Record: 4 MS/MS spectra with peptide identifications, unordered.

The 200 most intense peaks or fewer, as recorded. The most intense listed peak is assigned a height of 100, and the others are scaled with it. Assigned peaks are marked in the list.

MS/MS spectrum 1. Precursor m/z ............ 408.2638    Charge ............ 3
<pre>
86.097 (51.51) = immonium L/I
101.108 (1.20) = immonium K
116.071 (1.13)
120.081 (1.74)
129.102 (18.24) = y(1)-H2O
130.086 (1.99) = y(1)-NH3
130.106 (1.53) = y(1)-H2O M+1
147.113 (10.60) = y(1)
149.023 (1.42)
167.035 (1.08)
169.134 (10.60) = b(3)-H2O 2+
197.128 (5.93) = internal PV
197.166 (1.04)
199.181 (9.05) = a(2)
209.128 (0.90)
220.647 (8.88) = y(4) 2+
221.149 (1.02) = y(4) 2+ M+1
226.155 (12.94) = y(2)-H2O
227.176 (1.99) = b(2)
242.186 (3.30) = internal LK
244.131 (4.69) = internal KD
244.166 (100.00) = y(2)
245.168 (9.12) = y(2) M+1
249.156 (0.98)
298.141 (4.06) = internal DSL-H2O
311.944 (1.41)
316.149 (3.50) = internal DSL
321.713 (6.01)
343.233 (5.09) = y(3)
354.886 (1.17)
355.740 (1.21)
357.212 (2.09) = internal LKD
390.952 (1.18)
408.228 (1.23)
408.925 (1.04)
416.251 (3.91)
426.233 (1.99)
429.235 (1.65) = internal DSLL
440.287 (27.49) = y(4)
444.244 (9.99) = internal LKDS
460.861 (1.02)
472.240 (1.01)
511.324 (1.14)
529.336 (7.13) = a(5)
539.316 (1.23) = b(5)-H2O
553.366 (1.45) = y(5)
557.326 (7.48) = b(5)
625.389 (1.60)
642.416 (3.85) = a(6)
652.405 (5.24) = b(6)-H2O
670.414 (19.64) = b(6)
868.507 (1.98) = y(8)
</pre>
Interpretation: ILKDSLLPVPK
Match confidence: firm
Mods: none
Monoisotopic mass: 1221.7697 Da
Cleavages seen: 8 of 10

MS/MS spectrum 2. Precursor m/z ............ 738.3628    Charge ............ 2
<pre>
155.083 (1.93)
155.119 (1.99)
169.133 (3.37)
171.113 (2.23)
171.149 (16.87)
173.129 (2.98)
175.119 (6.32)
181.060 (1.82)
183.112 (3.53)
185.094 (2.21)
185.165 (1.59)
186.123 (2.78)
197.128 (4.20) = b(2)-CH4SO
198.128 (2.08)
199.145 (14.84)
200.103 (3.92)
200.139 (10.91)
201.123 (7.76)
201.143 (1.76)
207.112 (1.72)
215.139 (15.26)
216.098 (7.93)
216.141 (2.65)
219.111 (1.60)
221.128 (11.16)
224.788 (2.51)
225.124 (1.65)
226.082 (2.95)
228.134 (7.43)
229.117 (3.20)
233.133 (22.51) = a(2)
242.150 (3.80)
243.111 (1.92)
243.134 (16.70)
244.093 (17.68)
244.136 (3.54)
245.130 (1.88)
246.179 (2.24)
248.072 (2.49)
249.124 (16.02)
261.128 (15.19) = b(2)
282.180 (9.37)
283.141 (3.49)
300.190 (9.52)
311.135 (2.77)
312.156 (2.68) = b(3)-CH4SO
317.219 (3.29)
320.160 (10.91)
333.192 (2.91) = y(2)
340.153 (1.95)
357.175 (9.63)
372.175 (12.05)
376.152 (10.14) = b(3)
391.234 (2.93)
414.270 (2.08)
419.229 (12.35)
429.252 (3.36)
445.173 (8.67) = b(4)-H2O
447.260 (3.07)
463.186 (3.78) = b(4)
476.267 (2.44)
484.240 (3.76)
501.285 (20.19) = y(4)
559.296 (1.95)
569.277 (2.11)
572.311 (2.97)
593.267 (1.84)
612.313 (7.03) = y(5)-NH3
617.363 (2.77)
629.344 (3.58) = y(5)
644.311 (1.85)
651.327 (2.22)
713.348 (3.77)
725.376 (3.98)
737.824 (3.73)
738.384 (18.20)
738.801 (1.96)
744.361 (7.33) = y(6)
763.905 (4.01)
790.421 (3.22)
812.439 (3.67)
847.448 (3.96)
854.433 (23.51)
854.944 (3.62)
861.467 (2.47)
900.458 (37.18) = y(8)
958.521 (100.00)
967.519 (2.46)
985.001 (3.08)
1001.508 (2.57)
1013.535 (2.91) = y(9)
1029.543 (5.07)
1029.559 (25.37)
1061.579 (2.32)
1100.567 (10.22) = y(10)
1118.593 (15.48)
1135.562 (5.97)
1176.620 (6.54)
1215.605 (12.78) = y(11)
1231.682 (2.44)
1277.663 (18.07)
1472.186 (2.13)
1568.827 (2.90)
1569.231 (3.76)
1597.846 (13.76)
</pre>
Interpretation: M(+15.99)LDSIGVDQPAWK
Match confidence: firm
Mods: oxidation on M1
Monoisotopic mass: 1474.7126 Da
Cleavages seen: 8 of 12

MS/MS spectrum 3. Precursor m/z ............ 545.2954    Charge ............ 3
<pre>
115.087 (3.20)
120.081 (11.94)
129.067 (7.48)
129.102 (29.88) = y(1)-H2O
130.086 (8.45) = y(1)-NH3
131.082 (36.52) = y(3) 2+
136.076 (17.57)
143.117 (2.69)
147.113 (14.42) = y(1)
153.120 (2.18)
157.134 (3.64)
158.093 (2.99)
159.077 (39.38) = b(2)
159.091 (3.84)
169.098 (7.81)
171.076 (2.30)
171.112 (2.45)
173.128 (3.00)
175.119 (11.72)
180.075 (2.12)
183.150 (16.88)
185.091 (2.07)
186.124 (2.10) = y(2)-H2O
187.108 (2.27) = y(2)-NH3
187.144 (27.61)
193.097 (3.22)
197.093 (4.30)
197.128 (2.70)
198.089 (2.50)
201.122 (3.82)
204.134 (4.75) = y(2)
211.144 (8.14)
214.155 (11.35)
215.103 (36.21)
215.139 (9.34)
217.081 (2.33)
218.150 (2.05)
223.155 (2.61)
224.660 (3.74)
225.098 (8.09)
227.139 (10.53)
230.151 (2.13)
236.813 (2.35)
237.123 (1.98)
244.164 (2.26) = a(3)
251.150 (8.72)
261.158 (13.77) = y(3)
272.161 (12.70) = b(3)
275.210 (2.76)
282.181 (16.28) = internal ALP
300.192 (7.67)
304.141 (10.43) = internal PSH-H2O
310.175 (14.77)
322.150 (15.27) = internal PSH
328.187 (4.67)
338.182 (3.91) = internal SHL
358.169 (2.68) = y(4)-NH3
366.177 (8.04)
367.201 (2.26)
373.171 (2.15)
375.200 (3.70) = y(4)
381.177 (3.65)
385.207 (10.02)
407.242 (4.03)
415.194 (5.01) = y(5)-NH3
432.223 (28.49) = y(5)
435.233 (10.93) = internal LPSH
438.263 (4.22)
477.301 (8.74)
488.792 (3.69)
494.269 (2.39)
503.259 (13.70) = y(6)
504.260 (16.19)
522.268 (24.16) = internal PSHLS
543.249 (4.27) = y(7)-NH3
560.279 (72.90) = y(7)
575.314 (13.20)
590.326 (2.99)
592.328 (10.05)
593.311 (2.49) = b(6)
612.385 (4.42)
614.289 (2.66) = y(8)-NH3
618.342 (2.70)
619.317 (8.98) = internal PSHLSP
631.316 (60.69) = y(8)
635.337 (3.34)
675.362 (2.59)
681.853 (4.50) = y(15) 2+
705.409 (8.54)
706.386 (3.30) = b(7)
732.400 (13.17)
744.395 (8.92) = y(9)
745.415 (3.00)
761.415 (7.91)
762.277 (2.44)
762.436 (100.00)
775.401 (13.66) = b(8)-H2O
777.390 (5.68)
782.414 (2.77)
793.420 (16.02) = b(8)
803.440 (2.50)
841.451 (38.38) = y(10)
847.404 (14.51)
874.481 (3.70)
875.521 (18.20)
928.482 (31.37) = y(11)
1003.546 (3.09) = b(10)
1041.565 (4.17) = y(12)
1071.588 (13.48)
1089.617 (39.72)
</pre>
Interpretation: SALPSHLSPLAGAGNGGK
Match confidence: firm
Mods: none
Monoisotopic mass: 1632.8584 Da
Cleavages seen: 14 of 17

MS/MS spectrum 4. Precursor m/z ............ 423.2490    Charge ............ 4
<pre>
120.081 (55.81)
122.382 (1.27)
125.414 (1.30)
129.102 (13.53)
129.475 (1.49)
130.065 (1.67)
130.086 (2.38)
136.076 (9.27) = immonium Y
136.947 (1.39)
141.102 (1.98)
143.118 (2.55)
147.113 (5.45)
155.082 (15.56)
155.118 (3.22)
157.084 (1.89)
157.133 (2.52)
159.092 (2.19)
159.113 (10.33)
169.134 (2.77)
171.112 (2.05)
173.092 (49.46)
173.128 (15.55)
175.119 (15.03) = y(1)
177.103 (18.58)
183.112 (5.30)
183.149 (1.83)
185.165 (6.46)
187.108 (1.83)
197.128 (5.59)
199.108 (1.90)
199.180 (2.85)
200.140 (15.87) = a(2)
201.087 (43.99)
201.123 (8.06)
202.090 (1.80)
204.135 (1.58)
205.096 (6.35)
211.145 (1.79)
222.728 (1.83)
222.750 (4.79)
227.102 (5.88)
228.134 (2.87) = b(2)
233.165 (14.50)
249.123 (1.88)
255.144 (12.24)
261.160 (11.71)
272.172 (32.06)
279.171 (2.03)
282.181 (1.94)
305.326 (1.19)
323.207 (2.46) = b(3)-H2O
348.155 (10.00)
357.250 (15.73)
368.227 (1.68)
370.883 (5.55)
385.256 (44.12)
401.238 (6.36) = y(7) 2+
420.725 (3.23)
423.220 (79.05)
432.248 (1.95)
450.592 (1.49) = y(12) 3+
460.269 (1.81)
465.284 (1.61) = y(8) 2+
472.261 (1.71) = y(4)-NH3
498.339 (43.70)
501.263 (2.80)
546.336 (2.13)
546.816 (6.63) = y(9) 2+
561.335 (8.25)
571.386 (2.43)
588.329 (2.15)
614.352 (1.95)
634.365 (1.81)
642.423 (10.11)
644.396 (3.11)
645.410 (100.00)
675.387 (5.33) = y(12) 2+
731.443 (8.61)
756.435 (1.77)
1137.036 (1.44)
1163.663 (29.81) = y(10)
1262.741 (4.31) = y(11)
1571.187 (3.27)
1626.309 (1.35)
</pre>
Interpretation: NLLSVAYKNVVGTRR
Match confidence: good
Mods: none
Monoisotopic mass: 1688.9686 Da
Cleavages seen: 8 of 14
Protein: 14-3-3 domain-containing protein (BJF96_g7438, A0A2J8BWQ1)

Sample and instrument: This one is from Verticillium dahliae JR2. Digest: trypsin. Instrument = Q Exactive HF. These are deconvoluted peaks, so an ion of higher charge, the precursor included, can appear at its 1+ m/z.